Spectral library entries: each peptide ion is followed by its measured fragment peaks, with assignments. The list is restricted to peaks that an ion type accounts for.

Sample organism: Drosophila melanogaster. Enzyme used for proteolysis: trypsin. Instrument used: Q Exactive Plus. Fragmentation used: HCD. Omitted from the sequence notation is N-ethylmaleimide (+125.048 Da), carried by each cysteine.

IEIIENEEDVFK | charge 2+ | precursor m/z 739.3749
243.134[100] b2
215.139[42] a2
1009.447[39] y8
1122.531[33] y9
356.218[30] b3
1235.617[25] y10
880.405[19] y7
199.181[16] int II-CO
129.103[15] y1-H2O
147.113[14] y1
294.181[11] y2
227.176[9] int II
120.081[7] imm(F)
991.437[7] y8-H2O
130.086[6] y1-NH3
766.362[6] y6
393.250[5] y3
508.277[5] y4
1364.655[5] y11
102.055[5] imm(E)
637.320[4] y5
469.304[3] b4
441.307[2] a4
488.163[2] int NEED
338.208[2] b3-H2O
Confidence in the match: 99%

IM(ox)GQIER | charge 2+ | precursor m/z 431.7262
86.097[100] imm(L/I)
602.326[51] y5
399.727[18] parent-CH4SO 2+
749.361[17] y6
197.129[11] b2-CH4SO
175.119[10] y1
375.185[9] y6 2+
685.363[8] y6-CH4SO
343.186[6] y6-CH4SO 2+
304.162[5] y2
261.127[5] b2
417.246[4] y3
545.304[3] y4
84.045[2] imm(E-H2O)
112.087[2] imm(R-NH3)
158.092[2] y1-NH3
Confidence in the match: 98%

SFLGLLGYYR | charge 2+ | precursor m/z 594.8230
86.097[100] imm(L/I)
207.113[74] a2
120.081[52] imm(F)
841.457[32] y7
235.108[27] b2
175.119[25] y1
136.076[20] imm(Y)
558.268[18] y4
954.541[17] y8
671.351[16] y5
199.181[8] int LL-CO
143.118[7] int LG-CO
171.113[5] int LG
227.176[5] int LL
405.213[5] b4
112.087[4] imm(R-NH3)
387.203[4] b4-H2O
Confidence in the match: 99%